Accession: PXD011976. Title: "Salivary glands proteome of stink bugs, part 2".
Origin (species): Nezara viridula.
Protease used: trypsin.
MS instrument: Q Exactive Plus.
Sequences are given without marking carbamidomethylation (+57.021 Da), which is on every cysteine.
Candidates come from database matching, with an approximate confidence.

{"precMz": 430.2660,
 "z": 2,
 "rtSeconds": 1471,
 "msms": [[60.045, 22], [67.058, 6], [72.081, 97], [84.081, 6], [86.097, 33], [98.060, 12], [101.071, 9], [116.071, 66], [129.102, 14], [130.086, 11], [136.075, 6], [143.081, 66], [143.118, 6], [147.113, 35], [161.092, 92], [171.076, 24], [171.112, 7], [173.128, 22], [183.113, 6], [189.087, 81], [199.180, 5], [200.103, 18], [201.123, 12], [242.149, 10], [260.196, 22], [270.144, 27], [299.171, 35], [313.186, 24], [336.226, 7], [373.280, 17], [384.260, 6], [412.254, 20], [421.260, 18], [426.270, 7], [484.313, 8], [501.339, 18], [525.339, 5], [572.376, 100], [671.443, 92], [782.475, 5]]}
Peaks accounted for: 147.113: y1 +K, 260.196: y2 +L, 373.280: y3 +I, 501.339: y4 +Q, 572.376: y5 +A, 671.443: y6 +V, 336.226: y6 2+, 189.087: b2 +ST, 129.102: y1-H2O, 130.086: y1-NH3, 484.313: y4-NH3, 171.076: b2-H2O, 270.144: b3-H2O, 60.045: a1, 161.092: a2, 421.260: prec-H2O 2+, 143.118: internal VA-CO, 171.112: internal VA, 173.128: internal TV-CO, 183.113: internal TV-H2O, 200.103: internal AQ, 201.123: internal TV, 242.149: internal QI, 299.171: internal VAQ, 313.186: internal AQI, 412.254: internal VAQI, 426.270: internal AQIL, 72.081: immonium V, 84.081: immonium K-NH3, 86.097: immonium L/I, 101.071: immonium Q
Assignment: STVAQILK, 0.99
Modified residues: none | Formula: C38H70N10O12 | Calculated monoisotopic mass: 858.5175 Da | Error: -0.0 ppm | Matched intensity: 84% | Cleavages seen: 6 of 7 | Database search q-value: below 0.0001 | Measured neutral mass: 858.517 Da | Order taken from the database: S1-T2